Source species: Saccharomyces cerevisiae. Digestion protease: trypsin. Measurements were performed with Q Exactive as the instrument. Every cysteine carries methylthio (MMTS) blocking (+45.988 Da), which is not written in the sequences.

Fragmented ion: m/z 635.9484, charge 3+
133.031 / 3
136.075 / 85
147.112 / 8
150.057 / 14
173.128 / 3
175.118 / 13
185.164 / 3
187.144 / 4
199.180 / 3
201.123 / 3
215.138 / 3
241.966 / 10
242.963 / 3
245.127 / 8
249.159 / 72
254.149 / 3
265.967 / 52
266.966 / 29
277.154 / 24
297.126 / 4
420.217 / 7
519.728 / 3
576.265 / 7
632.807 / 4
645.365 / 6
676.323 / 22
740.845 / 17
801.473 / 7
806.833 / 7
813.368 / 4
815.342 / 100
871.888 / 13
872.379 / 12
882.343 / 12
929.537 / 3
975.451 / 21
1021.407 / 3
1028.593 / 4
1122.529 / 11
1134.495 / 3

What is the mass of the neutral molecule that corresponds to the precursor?
It comes to 1904.823 Da, via (m/z − 1.00728) × 3.

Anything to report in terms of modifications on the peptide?
Modifications to report: none.

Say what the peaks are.
815.342 -> y14^2+ | 136.075 -> immonium Y | 249.159 -> a2 | 277.154 -> b2 | 676.323 -> y12^2+ | 740.845 -> y13^2+ | 175.118 -> y1 | 871.888 -> y15^2+ | 882.343 -> y8 | 245.127 -> y2-NH3 | 576.265 -> y10^2+ | 806.833 -> y14-NH3^2+ | 420.217 -> y4 | 632.807 -> y11^2+ | 173.128 -> internal SI-CO | 1134.495 -> y10-NH3 | 201.123 -> internal SI | 519.728 -> y9^2+ | 1021.407 -> y9-NH3

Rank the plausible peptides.
YLCESIIRPCSESASR
Confidence: 99%

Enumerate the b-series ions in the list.
b2.

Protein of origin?
5'-deoxynucleotidase YGK1 (YGK1, P53144), residues 120 to 135.

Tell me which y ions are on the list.
y1, y4, y8, y9, y10, y11, y12, y13, y14 and y15.

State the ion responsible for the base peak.
The ion observed at m/z 815.342 is y14^2+. It represents the last 14 residues (CESIIRPCSESASR), charge 2+.